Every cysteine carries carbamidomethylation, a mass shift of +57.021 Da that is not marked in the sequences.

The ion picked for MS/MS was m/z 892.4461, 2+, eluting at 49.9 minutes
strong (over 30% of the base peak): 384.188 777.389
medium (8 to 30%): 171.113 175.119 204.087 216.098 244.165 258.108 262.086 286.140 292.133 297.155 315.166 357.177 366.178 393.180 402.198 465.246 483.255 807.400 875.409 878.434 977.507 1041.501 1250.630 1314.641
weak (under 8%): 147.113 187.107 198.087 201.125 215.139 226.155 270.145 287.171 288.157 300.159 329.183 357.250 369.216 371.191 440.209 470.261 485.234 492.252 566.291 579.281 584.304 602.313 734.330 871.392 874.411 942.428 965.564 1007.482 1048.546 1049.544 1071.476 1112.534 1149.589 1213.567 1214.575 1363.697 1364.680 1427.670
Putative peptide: VADALTTAVAHM[Oxidation]DDLPK
Match confidence: probable, 90%
Other contenders: nothing close
Modified residues: oxidation on M12
Molecular formula: C76H126N20O27S
Precursor error: -2.6 ppm
Intensity explained: 33%
Bond coverage: 13 of 16
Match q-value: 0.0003
Species: Zalophus californianus
Order not shown by the fragments: V1-A2, M12-D14
Annotated peaks:
mz,ion
147.11,y1
171.11,b2
226.16,y2-H2O
244.17,y2
258.11,int ADA
286.14,b3
329.18,a4
357.18,b4
357.25,y3
371.19,int ADAL
470.26,b5
734.33,y6
807.40,y15++
871.39,y7
878.43,y8-CH4SO
942.43,y8
977.51,y9-CH4SO
1041.50,y9
1048.55,y10-CH4SO
1049.54,y10-CH4SO isotope
1112.53,y10
1149.59,y11-CH4SO
1213.57,y11
1214.58,y11 isotope
1250.63,y12-CH4SO
1314.64,y12
1427.67,b14

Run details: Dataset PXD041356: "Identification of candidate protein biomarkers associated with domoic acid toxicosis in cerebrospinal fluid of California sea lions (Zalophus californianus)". The sample under study is from Zalophus californianus. Conditions of this sample: material: cerebrospinal fluid; setting: stranded animals in rehabilitation, collected post-mortem. Proteins were cut into peptides with trypsin. Instrument for these spectra: Orbitrap Fusion Lumos.